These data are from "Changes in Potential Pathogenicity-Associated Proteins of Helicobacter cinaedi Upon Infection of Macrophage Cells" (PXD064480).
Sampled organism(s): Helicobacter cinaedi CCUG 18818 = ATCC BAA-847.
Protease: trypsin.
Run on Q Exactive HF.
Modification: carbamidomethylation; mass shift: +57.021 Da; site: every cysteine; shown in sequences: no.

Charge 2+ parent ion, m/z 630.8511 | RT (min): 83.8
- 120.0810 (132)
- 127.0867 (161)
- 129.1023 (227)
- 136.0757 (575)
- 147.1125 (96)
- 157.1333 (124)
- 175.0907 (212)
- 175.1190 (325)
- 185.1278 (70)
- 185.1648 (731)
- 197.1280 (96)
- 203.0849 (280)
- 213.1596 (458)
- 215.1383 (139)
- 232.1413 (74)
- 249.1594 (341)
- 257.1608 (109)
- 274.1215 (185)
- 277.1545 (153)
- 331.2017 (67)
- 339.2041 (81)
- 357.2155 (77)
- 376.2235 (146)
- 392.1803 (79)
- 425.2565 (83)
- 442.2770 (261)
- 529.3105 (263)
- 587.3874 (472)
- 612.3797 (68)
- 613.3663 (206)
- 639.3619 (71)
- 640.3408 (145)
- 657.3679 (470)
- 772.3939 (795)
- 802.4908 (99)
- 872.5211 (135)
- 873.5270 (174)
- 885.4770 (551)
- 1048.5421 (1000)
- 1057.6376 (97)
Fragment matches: 1048.5421 = y9 | 772.3939 = y7 | 185.1648 = a2 | 136.0757 = imm Y | 885.4770 = y8 | 657.3679 = y6 | 213.1596 = b2 | 249.1594 = int. IY-28 | 175.1190 = y1 | 529.3105 = y5 | 442.2770 = y4 | 277.1545 = int. IY | 376.2235 = b3 | 640.3408 = y6-17 | 392.1803 = int. YLD | 232.1413 = y2 | 639.3619 = y6-18
Best candidate: VIYLDQSPIGR
Conf.: firm
Mods: none; Formula: C57H93N15O17; Calculated mass: 1259.6874 Da; Intensity explained: 66%; Measured neutral mass: 1259.688 Da